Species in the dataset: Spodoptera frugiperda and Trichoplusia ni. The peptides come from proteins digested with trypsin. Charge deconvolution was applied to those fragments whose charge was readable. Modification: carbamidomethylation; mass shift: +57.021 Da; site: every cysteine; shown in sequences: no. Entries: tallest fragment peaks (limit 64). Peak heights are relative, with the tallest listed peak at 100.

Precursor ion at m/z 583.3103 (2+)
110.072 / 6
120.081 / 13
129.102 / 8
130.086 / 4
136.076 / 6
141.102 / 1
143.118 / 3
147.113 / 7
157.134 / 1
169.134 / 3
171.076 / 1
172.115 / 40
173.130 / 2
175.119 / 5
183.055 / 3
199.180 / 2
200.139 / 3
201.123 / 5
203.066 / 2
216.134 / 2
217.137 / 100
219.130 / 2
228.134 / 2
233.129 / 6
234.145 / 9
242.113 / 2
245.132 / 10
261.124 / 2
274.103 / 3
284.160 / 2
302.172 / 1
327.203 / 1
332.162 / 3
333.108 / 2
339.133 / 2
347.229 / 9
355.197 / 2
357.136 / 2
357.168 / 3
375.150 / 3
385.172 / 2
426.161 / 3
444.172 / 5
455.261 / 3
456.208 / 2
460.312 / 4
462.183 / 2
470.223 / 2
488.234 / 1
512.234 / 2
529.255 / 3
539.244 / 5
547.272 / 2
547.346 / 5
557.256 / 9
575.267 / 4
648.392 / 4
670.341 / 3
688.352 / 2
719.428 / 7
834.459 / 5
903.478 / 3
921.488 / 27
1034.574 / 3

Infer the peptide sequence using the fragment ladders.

Precursor: m/z 583.3103; charge: 2+; neutral mass: 1164.606 Da.

y ions read from the C-terminal end; the starting point is water plus a proton (19.018):
y1 147.113: +128.095 = K
y2 234.145: +87.032 = S
y3 347.229: +113.084 = L/I
y4 460.312: +113.083 = L/I
y5 547.346: +87.034 = S
y6 648.392: +101.046 = T
y7 719.428: +71.036 = A
y8 834.459: +115.031 = D
y9 921.488: +87.029 = S
y10 1034.574: +113.086 = L/I
Remainder from the last y ion to MH+: 131.04 = M

b ions, from the N-terminus, starting at a proton (1.007):
b2 245.132: +244.125 = perhaps F + P, or L/I + M (order unknown)
b3 332.162: +87.030 = S

The matched sequence, MISDATSLLSK, has a theoretical mass of 1164.606 Da. The masses do not tell L from I, so that choice is not read from the ladders.

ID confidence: 99%
Peak identities: 147.113 [y1]; 234.145 [y2]; 347.229 [y3]; 460.312 [y4]; 547.346 [y5]; 648.392 [y6]; 719.428 [y7]; 834.459 [y8]; 921.488 [y9]; 1034.574 [y10]; 245.132 [b2]; 332.162 [b3]; 129.102 [y1-H2O]; 130.086 [y1-NH3]; 216.134 [y2-H2O]; 903.478 [y9-H2O]; 217.137 [a2]; 173.130 [internal-IS-CO]; 201.123 [internal-IS]; 203.066 [internal-SD]; 274.103 [internal-SDA]; 284.160 [internal-TSL-H2O]; 302.172 [internal-TSL]; 375.150 [internal-SDAT]